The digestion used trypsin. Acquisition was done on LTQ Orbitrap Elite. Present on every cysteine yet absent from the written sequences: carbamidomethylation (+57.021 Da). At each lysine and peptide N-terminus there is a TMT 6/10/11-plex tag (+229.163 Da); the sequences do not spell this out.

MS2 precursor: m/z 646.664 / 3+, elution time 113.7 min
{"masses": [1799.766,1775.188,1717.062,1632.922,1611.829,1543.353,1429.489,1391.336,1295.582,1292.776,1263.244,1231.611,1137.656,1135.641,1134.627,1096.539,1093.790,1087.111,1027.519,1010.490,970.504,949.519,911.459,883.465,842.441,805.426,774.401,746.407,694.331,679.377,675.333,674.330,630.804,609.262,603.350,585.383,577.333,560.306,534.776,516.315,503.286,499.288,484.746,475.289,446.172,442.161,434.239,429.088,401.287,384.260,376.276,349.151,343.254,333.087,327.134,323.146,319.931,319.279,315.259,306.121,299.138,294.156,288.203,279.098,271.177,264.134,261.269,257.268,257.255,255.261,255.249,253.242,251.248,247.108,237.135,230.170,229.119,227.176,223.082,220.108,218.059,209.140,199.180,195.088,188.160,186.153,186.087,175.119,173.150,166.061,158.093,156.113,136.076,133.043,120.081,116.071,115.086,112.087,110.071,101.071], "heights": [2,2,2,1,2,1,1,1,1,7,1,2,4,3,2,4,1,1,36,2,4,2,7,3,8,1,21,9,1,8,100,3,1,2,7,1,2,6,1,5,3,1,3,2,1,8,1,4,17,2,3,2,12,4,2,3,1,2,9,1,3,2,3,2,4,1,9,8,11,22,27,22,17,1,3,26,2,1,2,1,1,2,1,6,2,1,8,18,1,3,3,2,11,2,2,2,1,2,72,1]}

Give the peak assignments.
[(175.119, "y1"), (288.203, "y2"), (401.287, "y3"), (516.315, "y4"), (679.377, "y5"), (842.441, "y6"), (970.504, "y7"), (1027.519, "y8"), (343.254, "b1"), (503.286, "b2"), (560.306, "b3"), (675.333, "b4"), (774.401, "b5"), (911.459, "b6"), (484.746, "b7²⁺"), (1096.539, "b8"), (158.093, "y1-NH3"), (271.177, "y2-NH3"), (384.260, "y3-NH3"), (499.288, "y4-NH3"), (1010.490, "y8-NH3"), (315.259, "a1"), (475.289, "a2"), (746.407, "a5"), (883.465, "a6"), (186.087, "internal GQ"), (195.088, "internal HG"), (199.180, "internal LL-CO"), (209.140, "internal VH-CO"), (218.059, "internal CG"), (227.176, "internal LL"), (229.119, "internal DL"), (237.135, "internal VH"), (279.098, "internal YD"), (294.156, "internal VHG"), (299.138, "internal YY-CO"), (323.146, "internal HGQ"), (327.134, "internal YY"), (333.087, "internal CGD"), (349.151, "internal GQY"), (442.161, "internal YYD"), (101.071, "immonium Q"), (110.071, "immonium H"), (112.087, "immonium R-NH3"), (133.043, "immonium C(cam)"), (136.076, "immonium Y"), (230.170, "tag ion")]

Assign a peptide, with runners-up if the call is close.
  ICGDVHGQYYDLLR - 0.99

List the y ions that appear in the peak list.
y1, y2, y3, y4, y5, y6, y7 and y8.

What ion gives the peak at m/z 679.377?
The peak at m/z 679.377 is the ion y5, which here means the last 5 residues (YDLLR), charge 1+.

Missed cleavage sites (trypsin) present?
Missed cleavages: none.

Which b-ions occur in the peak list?
b1, b2, b3, b4, b5, b6, b7 and b8.